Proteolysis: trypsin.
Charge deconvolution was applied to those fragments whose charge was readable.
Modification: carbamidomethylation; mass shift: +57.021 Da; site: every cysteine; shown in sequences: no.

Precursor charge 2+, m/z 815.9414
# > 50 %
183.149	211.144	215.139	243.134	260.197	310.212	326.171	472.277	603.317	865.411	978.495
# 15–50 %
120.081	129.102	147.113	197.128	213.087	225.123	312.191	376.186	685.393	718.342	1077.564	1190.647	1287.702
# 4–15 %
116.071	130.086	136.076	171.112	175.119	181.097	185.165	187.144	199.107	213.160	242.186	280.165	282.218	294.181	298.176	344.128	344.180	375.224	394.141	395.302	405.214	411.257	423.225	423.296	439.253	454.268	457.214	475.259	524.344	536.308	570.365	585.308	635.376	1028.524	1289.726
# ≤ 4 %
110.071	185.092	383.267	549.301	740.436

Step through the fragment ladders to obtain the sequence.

The precursor, m/z 815.9414 with charge state 2+, has neutral mass 1629.868 Da.

In the y series, reading runs from the C-terminus and begins at water plus a proton (19.018):
y1 147.113: +128.095 = K
y2 260.197: +113.084 = L/I
y3 375.224: +115.027 = D
y4 472.277: +97.053 = P
y5 603.317: +131.040 = M
y6 718.342: +115.025 = D
y7 865.411: +147.069 = F
y8 978.495: +113.084 = L/I
y9 1077.564: +99.069 = V
y10 1190.647: +113.083 = L/I
y11 1287.702: +97.055 = P
Last y ion to whole peptide (MH+): 343.17 = residues left unassigned

b series, read from the N-terminus, starting from a proton (1.007):
b2 243.134: +242.127 = a gap (could be E + L/I, or K + N, in either order)
b3 344.180: +101.046 = T

Sequence with mass gaps: {242.127}TPLVLFDMPDLK. L = Leu or Ile.

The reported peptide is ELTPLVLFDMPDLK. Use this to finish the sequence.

EL weighs 242.127, for the gap of 242.127.
Peptide mass: 1629.869 Da (calculated).

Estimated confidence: very high, 99%
Peak identities:
ion	m/z
y1	147.113
y2	260.197
y3	375.224
y4	472.277
y5	603.317
y6	718.342
y7	865.411
y8	978.495
y9	1077.564
y10	1190.647
y11	1287.702
b2	243.134
b3	344.180
y1-H2O	129.102
y1-NH3	130.086
y2-H2O	242.186
y4-H2O	454.268
y5-H2O	585.308
b2-H2O	225.123
b3-H2O	326.171
b4-H2O	423.225
b5-H2O	536.308
b6-H2O	635.376
a2	215.139
int. TP-CO	171.112
int. TP-H2O	181.097
int. PL-CO	183.149
int. PD-CO	185.092
int. LV-CO	185.165
int. TP	199.107
int. PL	211.144
int. PD	213.087
int. LV	213.160
int. LTP-H2O	294.181
int. PLV	310.212
int. LTP	312.191
int. DMP	344.128
int. LFD	376.186
int. FDM	394.141
int. TPLV	411.257
int. PLVL	423.296
int. MPDL	457.214
int. PLVLF	570.365
int. PLVLFD	685.393
imm(F)	120.081